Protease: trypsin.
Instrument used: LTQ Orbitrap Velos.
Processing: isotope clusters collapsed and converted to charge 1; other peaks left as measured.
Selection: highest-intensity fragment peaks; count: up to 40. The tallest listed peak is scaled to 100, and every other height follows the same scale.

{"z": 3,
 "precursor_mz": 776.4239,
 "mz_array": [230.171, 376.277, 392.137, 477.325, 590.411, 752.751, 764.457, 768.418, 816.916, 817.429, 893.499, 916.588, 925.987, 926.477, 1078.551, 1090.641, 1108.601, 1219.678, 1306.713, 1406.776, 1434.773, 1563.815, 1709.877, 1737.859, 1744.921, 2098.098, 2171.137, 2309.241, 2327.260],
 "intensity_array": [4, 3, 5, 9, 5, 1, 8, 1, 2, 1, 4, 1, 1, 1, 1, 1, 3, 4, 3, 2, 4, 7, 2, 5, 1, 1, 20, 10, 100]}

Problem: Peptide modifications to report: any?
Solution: Yes. To report: a TMT 6/10/11-plex tag on the N-terminus, a TMT 6/10/11-plex tag on K2, propionamide on C5, propionamide on C10 and a TMT 6/10/11-plex tag on K13.

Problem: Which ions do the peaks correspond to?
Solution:
- 230.171: tag ion
- 376.277: y1
- 477.325: y2
- 590.411: y3
- 764.457: y4
- 893.499: y5
- 916.588: b4
- 1090.641: b5
- 1108.601: y7
- 1219.678: b6
- 1306.713: b7
- 1406.776: a8
- 1434.773: b8
- 1563.815: b9
- 1709.877: a10
- 1737.859: b10
- 2327.260: p

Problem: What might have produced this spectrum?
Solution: (tmt)-LK(tmt)SEC(pam)ESQEC(pam)ITK(tmt)
Match probability: 99%

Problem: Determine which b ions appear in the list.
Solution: b4, b5, b6, b7, b8, b9 and b10.

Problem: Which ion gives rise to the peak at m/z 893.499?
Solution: m/z 893.499: y5, the last 5 residues (ECITK), charge 1+.

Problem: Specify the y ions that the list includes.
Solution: y1, y2, y3, y4, y5 and y7.

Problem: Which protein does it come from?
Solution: LanC-like protein 2 (Lancl2, Q9JJK2), residues 165 to 177.